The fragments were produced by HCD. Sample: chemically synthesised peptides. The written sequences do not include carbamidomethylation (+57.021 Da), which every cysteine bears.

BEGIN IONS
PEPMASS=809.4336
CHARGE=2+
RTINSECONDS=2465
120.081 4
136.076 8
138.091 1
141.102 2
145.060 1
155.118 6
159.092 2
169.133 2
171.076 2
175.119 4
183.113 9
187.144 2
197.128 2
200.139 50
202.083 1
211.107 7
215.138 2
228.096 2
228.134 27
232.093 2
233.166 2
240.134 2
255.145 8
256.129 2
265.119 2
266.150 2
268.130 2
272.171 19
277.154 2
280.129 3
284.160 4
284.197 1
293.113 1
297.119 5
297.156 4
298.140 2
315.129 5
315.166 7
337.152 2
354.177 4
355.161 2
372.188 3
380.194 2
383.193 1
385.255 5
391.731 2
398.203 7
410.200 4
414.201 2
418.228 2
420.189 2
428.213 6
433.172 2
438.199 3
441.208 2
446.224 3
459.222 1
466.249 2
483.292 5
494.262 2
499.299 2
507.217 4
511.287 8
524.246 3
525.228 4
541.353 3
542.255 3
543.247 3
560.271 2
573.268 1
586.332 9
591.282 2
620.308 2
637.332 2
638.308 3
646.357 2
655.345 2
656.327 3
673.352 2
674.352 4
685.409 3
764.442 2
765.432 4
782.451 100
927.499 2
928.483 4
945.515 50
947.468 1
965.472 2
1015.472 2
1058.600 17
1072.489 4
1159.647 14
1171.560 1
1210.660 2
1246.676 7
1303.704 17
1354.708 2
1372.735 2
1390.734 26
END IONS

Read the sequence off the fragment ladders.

Precursor m/z = 809.4336, charge = 2+, neutral mass = 1616.853 Da.

y series, read from the C-terminus, starting from water plus a proton (19.018):
y1 175.119: +156.101 = R
y2 272.171: +97.052 = P
y3 385.255: +113.084 = L/I
y4 499.299: +114.044 = N
y5 586.332: +87.033 = S
y7 782.451: +196.119 = a gap consistent with P + V
y8 945.515: +163.064 = Y
y9 1058.600: +113.085 = L/I
y10 1159.647: +101.047 = T
y11 1246.676: +87.029 = S
y12 1303.704: +57.028 = G
y13 1390.734: +87.030 = S
What is left from the last y ion to MH+: 227.13 = a gap consistent with A + R, or L/I + N, or Q + V

b series from the N-terminal end, starting value H+ (1.007):
b2 228.134: +227.127 = a gap consistent with A + R, or L/I + N, or Q + V
b3 315.166: +87.032 = S
b4 372.188: +57.022 = G
b5 459.222: +87.034 = S
b6 560.271: +101.049 = T
b7 673.352: +113.081 = L/I

Putting the steps together: {227.127}SGSTLY{196.119}SNLPR. This is not a full sequence. L is written for L/I.

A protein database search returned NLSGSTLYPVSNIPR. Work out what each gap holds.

227.127 Da is NL, whose residues add up to 227.127.
196.119 Da is PV, whose residues add up to 196.121.
Calculated mass 1616.852 Da; observed 1616.853 Da.

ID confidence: confident
What each peak is: immonium Y 136.076, int(SG) 145.060, int(PV-CO) 169.133, y1 175.119, int(TL-CO) 187.144, int(PV) 197.128, a2 200.139, int(SN) 202.083, b2-NH3 211.107, int(TL) 215.138, b2 228.134, int(SGS) 232.093, y2-NH3 255.145, int(PVS-H2O) 266.150, y2 272.171, int(LY) 277.154, int(PVS) 284.160, b3-H2O 297.156, b3-NH3 298.140, b3 315.166, b4-H2O 354.177, b4-NH3 355.161, b4 372.188, y3 385.255, y7(2+) 391.731, int(PVSN) 398.203, b5-H2O 441.208, b5 459.222, y4 499.299, int(PVSNI) 511.287, b6-H2O 542.255, b6-NH3 543.247, b6 560.271, y5 586.332, b7-H2O 655.345, b7-NH3 656.327, b7 673.352, y7-H2O 764.442, y7-NH3 765.432, y7 782.451, y8-H2O 927.499, y8-NH3 928.483, y8 945.515, y9 1058.600, y10 1159.647, y11 1246.676, y12 1303.704, y13-H2O 1372.735, y13 1390.734